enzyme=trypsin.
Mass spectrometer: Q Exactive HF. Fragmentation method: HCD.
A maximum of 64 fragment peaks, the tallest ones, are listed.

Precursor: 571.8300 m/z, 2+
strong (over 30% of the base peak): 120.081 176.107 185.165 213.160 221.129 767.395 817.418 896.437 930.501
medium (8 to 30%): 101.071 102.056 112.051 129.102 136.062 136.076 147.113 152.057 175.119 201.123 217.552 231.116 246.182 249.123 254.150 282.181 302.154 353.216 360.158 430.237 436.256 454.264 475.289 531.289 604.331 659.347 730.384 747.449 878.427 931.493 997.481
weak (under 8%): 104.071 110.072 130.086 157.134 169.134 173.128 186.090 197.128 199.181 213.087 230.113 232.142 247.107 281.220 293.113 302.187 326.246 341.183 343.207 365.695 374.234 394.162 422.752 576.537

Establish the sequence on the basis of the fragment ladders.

Precursor m/z = 571.8300, charge = 2+, neutral mass = 1141.645 Da.

The y ions, taken from the C-terminus, build up from water plus a proton (19.018):
y1 175.119: +156.101 = R
y3 343.207: +168.088 = a gap that could be A + P
y4 430.237: +87.030 = S
y5 531.289: +101.052 = T
y6 659.347: +128.058 = Q
y7 730.384: +71.037 = A
y8 817.418: +87.034 = S
y9 930.501: +113.083 = L/I
From the final y ion to the whole peptide (MH+): 212.15 = a gap that could be L/I + V

With a proton (1.007) as the starting point, the b ladder from the N-terminus reads:
b2 213.160: +212.153 = a gap that could be L/I + V
b3 326.246: +113.086 = L/I

Putting the steps together: [212.153 Da]LSAQTS[168.088 Da]R. This is not a full sequence. Each L may be isoleucine.

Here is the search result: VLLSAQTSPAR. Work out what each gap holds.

Gap 212.153 -> VL (212.152)
Gap 168.088 -> PA (168.090)
The whole peptide comes to 1141.646 Da, against 1141.645 measured.

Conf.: confident
Assigned peaks: 175.119 = y1, 343.207 = y3, 430.237 = y4, 531.289 = y5, 659.347 = y6, 730.384 = y7, 365.695 = y7^2, 817.418 = y8, 930.501 = y9, 213.160 = b2, 326.246 = b3, 185.165 = a2, 101.071 = immonium Q